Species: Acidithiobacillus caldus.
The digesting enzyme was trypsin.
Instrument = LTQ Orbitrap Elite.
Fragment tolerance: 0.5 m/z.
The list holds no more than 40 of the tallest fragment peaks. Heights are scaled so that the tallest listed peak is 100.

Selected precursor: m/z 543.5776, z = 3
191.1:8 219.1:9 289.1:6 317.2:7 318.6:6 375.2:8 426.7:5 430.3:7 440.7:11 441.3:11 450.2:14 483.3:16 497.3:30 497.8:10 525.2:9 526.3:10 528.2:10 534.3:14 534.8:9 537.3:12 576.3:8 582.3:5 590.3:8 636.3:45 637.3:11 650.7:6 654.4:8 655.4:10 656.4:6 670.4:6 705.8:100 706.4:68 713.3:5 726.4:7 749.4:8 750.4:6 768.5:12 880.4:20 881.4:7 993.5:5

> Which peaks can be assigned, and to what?
450.2 y4
636.3 y5 +W
318.6 y5++
749.4 y6 +I
375.2 y6++
534.8 y9++ +DGF
670.4 y11++ +DR
705.8 y12++ +A
219.1 b2 +SM
880.4 b8
440.7 b8++
993.5 b9 +I
497.3 b9++
590.3 b10++ +W
713.3 b12++ +MD
191.1 a2
637.3 y5 iso1
881.4 b8 iso1

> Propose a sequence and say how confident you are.
SMADRDGFIWMDGK
Assignment confidence: very high, 99%

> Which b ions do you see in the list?
b2, b8, b9, b10 and b12.

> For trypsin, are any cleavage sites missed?
Number missed: 1, directly after R5.

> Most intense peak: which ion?
The peak at m/z 705.8 is y12++: the last 12 residues (ADRDGFIWMDGK), charge 2+.

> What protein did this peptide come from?
Branched-chain-amino-acid aminotransferase (ilvE, A0A1E7YWG9), residues 2 to 15.